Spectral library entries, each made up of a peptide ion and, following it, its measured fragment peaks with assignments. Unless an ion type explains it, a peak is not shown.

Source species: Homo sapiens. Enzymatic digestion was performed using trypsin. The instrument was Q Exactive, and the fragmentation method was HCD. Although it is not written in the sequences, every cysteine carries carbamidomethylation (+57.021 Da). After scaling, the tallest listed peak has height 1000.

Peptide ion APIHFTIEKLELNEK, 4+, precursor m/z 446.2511
102.055:188 = immonium E; 110.071:619 = immonium H; 120.081:651 = immonium F; 129.102:1000 = y1-H2O; 130.086:182 = y1-NH3
141.102:184 = a2; 147.113:271 = y1; 169.097:69 = b2; 183.149:534 = int. PI-CO; 187.144:162 = int. TI-CO
211.144:95 = int. PI; 215.139:175 = int. TI; 243.134:123 = int. IE; 251.150:256 = int. IH; 257.139:163 = int. HF-CO
258.144:176 = y2-H2O; 276.155:92 = y2; 285.134:330 = int. HF; 348.202:305 = int. PIH; 373.171:76 = y3-NH3
386.181:73 = int. HFT; 390.198:207 = y3; 398.217:67 = int. IHF; 428.490:273 = y14^4+; 428.741:200 = y7-NH3^2+
437.255:177 = y7^2+; 492.770:121 = y8-H2O^2+; 495.271:128 = int. PIHF; 499.265:62 = int. IHFT; 500.939:316 = y12^3+
503.282:388 = y4; 538.634:95 = y13^3+; 558.318:125 = y9^2+; 570.986:126 = y14^3+; 596.318:172 = int. PIHFT
608.841:241 = y10^2+; 614.311:99 = y5-H2O; 632.323:496 = y5; 673.368:66 = y11-H2O^2+; 682.375:262 = y11^2+
709.399:87 = int. PIHFTI; 741.901:96 = y12-H2O^2+; 745.407:558 = y6; 750.905:281 = y12^2+; 873.501:278 = y7
1002.543:220 = y8; 1115.626:67 = y9; 1216.674:149 = y10; 1363.748:82 = y11
Confidence in the match: very strong, 99%

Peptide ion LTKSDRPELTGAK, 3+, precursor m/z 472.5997
102.055:29 = immonium E; 129.102:1000 = y1-H2O; 130.086:193 = y1-NH3; 147.112:264 = y1; 187.144:113 = a2
215.139:54 = b2; 218.150:31 = y2; 275.171:57 = y3; 376.218:45 = y4; 401.222:30 = y11^3+
434.904:67 = y12^3+; 493.768:39 = y9^2+; 528.278:34 = y10-H2O^2+; 537.281:316 = y10^2+; 592.816:35 = y11-NH3^2+
601.329:340 = y11^2+; 642.849:32 = y12-H2O^2+; 651.852:307 = y12^2+; 715.397:45 = y7; 1055.546:57 = y10-H2O
1073.556:66 = y10
Confidence in the match: very strong, 99%

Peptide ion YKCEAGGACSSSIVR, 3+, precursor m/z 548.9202
102.055:51 = immonium E; 133.043:466 = immonium C(cam); 136.075:196 = immonium Y; 175.119:257 = y1; 257.160:67 = y2-NH3
274.187:125 = y2; 292.165:77 = b2; 361.117:88 = int. CEA; 387.270:133 = y3; 404.702:55 = y7^2+
474.303:361 = y4; 561.334:659 = y5; 630.354:67 = y6-H2O; 648.365:1000 = y6; 766.315:183 = b7
808.395:513 = y7; 837.354:222 = b8
Confidence in the match: very strong, 99%